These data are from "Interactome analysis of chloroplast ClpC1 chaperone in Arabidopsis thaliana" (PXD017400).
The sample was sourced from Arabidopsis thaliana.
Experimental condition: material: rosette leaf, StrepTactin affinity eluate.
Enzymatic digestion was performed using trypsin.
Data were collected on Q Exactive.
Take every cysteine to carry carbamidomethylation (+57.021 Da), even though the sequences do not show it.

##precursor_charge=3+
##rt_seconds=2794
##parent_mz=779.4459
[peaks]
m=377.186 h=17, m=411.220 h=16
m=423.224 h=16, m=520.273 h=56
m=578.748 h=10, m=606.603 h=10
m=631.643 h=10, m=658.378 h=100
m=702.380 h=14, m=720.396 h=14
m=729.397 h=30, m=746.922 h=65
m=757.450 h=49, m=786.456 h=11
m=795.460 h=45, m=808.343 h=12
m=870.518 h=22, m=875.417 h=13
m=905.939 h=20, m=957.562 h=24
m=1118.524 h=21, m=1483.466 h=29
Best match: FTQVTGLPPPLDLSLVPELATK
P(correct): 0.90
Alternative assignments: none close
Modified residues: none; Chemical formula: C109H178N24O32; Mass error: +5.1 ppm; Explained intensity: 72%; Backbone bonds with an ion: 7 of 21; Precursor neutral mass: 2335.316 Da
What each peak is:
mz,ion
377.186,b3+
423.224,PPLD internal
520.273,PPPLD internal
658.378,y6+
729.397,b7-H2O+
746.922,y14++
757.450,y7+
786.456,y15-H2O++
795.460,y15++
870.518,y8+
957.562,y9+